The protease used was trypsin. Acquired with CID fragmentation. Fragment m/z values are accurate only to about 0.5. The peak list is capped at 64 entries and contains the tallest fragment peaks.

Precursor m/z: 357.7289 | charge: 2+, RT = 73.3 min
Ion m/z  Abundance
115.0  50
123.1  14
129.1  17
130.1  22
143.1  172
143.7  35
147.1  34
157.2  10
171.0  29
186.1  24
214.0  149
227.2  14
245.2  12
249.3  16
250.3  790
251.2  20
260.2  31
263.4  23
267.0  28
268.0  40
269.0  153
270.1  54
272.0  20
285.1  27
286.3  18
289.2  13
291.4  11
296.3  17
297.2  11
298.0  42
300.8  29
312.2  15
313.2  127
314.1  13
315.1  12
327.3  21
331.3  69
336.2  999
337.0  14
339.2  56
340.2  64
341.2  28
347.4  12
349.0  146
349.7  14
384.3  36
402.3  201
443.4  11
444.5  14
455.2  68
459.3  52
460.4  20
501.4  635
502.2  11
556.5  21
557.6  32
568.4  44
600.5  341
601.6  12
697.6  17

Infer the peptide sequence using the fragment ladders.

The precursor has m/z 357.7289 and charge 2+, which gives a neutral mass of 713.443 Da.

With water plus a proton (19.018) as the starting point, the y ladder from the C-terminus reads:
y1 147.1: +128.1 = K/Q
y2 260.2: +113.1 = L/I
y3 331.3: +71.1 = A
y4 402.3: +71.0 = A
y5 501.4: +99.1 = V
y6 600.5: +99.1 = V
The gap from the last y ion to the whole peptide (MH+) is 114.0, which corresponds to possibly N, or G + G

b ladder as read from the N-terminus, with a proton (1.007) as the base:
b ion 115.0: +114.0 = possibly N, or G + G
b ion 214.0: +99.0 = V
b ion 313.2: +99.2 = V
b ion 455.2: +142.0 = possibly A + A
b ion 568.4: +113.2 = L/I
The whole peptide (MH+ - H2O) lies 128.0 above the last b ion, matching K/Q

Partial sequence: [114.0]VVAAL(K/Q). Leu and Ile weigh the same, so both are written L.

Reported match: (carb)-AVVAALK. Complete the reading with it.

The gap of 114.0 is (carb)-A, calculated 114.043.
Its calculated mass is 713.444 Da, and the precursor gives 713.443.

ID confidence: 0.85
Matched peaks: 115.0: b1, 130.1: y1-NH3, 147.1: y1, 186.1: a2, 214.0: b2, 260.2: y2, 285.1: a3, 300.8: y6^2, 313.2: b3, 331.3: y3, 349.0: p-H2O^2, 402.3: y4, 455.2: b5, 501.4: y5, 502.2: y5 M+1, 568.4: b6, 600.5: y6, 601.6: y6 M+1